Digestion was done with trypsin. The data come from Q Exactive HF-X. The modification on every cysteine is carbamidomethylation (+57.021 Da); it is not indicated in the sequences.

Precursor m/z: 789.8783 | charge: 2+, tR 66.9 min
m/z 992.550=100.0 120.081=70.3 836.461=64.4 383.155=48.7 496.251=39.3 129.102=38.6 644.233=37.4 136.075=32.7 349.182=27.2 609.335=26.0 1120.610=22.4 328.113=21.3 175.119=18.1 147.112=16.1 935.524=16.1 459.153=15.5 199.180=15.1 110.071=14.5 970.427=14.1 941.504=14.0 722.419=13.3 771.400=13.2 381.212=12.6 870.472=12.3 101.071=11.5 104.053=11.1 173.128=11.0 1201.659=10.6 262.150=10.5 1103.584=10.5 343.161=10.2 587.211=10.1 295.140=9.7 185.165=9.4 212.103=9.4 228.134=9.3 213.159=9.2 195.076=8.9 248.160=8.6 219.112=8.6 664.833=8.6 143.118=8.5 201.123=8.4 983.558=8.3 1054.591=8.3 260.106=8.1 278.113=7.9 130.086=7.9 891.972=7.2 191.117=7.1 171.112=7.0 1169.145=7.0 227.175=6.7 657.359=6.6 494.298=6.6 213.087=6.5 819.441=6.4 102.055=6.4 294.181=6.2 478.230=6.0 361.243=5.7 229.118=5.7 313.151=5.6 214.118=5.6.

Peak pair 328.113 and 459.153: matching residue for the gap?
The peaks are 131.040 apart, matching methionine (M) with residue mass 131.040.

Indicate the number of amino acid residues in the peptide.
Peptide length = 14 residues.

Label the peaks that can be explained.
175.119: y(1) +R, 262.150: y(2) +S, 349.182: y(3) +S, 496.251: y(4) +F, 609.335: y(5) +L, 722.419: y(6) +L, 836.461: y(7) +N, 935.524: y(8) +V, 992.550: y(9) +G, 1120.610: y(10) +Q, 213.087: b(2) +[Gln->pyro-Glu]-QT, 328.113: b(3) +D, 459.153: b(4) +M, 587.211: b(5) +Q, 644.233: b(6) +G, 970.427: b(9) +VNL, 819.441: y(7)-NH3, 1103.584: y(10)-NH3, 195.076: b(2)-H2O, 199.180: int LL-CO, 214.118: int VN, 227.175: int LL, 228.134: int NL, 260.106: int MQ, 101.071: immonium Q, 104.053: immonium M, 120.081: immonium F

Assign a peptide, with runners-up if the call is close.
{"[Gln->pyro-Glu]-QTDMQGVNLLFSSR": "fairly high, 90%"}